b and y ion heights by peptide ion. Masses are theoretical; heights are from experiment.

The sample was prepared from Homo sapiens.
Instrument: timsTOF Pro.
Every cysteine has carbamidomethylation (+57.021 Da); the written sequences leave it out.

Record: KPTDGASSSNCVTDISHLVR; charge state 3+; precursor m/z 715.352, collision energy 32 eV
226.155	13	b2
262.669	12	y4++
274.187	5	y2
285.648	11	b6++
306.185	25	y5++
327.203	8	b3
362.727	13	y6++
372.680	2	b8++
387.271	34	y3
416.196	5	b9++
420.240	14	y7++
442.230	34	b4
470.764	39	y8++
473.217	23	b10++
499.251	15	b5
520.298	46	y9++
524.330	39	y4
553.233	46	b11++
570.288	19	b6
600.314	5	y10++
602.767	29	b12++
611.362	99	y5
653.291	29	b13++
657.320	20	b7
657.335	16	y11++
700.851	17	y12++
710.804	13	b14++
724.446	32	y6
744.352	10	b8
744.367	15	y13++
767.346	9	b15++
787.883	12	y14++
810.862	8	b16++
823.402	14	y15++
831.384	37	b9
839.473	67	y7
851.912	28	y16++
879.392	10	b17++
909.426	24	y17++
935.934	9	b18++
940.521	100	y8
945.427	40	b10
959.950	19	y18++
985.468	13	b19++
1008.476	23	y19++
1039.589	16	y9
1105.458	38	b11
1199.620	7	y10
1204.526	12	b12
1305.574	7	b13
1313.663	6	y11
1420.601	8	b14
1533.685	8	b15

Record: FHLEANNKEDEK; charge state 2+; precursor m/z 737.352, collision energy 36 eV
276.155	49	y2
285.135	100	b2
398.219	74	b3
520.225	58	y4
527.261	10	b4
598.298	64	b5
712.341	41	b6
762.363	37	y6
826.384	60	b7
876.406	43	y7
947.443	25	y8
1076.485	50	y9
1083.522	21	b9
1189.570	41	y10
1198.549	13	b10
1327.591	22	b11

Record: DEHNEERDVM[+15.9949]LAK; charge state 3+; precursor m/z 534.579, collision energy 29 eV
245.077	24	b2
331.234	39	y3
382.136	24	b3
478.269	46	y4
489.258	43	y8++
496.179	43	b4
513.200	100	b8++
562.734	50	b9++
610.801	82	y10++
625.221	35	b5
636.251	49	b10++
679.330	30	y11++
692.794	69	b11++
728.312	45	b12++
1220.594	14	y10

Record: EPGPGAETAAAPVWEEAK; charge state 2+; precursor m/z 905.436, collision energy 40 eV
218.150	100	y2
284.124	62	b3
347.193	78	y3
476.235	47	y4
662.314	30	y5
739.326	43	b8
858.436	67	y7
881.400	10	b10
929.473	37	y8
1000.510	27	y9
1071.547	13	y10
1172.595	72	y11
1372.674	23	y13